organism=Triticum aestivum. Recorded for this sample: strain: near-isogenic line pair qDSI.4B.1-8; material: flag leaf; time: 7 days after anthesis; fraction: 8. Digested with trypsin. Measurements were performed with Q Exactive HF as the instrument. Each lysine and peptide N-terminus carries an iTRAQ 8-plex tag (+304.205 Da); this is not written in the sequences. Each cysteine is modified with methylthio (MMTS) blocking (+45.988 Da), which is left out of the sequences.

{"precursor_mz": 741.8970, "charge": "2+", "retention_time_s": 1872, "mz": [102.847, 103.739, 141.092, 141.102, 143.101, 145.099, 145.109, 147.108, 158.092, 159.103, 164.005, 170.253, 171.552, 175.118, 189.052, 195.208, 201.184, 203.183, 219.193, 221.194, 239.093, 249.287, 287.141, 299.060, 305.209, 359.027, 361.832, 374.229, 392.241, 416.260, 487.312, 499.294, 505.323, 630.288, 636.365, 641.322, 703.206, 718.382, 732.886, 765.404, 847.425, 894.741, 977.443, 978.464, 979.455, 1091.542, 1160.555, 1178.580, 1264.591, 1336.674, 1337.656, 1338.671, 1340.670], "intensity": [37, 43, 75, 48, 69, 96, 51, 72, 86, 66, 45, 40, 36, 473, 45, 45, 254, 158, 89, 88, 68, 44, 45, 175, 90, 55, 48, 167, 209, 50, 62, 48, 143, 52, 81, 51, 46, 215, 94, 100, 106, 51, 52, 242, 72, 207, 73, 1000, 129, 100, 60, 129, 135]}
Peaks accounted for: [(175.118, "y1"), (416.260, "y3"), (718.382, "y6"), (847.425, "y7"), (978.464, "y8"), (1091.542, "y9"), (392.241, "b1"), (505.323, "b2"), (636.365, "b3"), (765.404, "b4"), (158.092, "y1-17"), (499.294, "y4-18"), (487.312, "b2-18"), (1178.580, "b8-17"), (732.886, "precursor-18^2+"), (305.209, "whole tag")]
Likeliest peptide: SLMESNTQLR
How sure: secure, 99%
Molecular formula: C54[13C]7H107N18[15N]O21S
Monoisotopic mass: 1481.7815 Da
Precursor mass error: -1.4 ppm
Intensity explained: 52%
Precursor neutral mass: 1481.779 Da
Residues whose order the peaks leave open: S5-T7, Q8-L9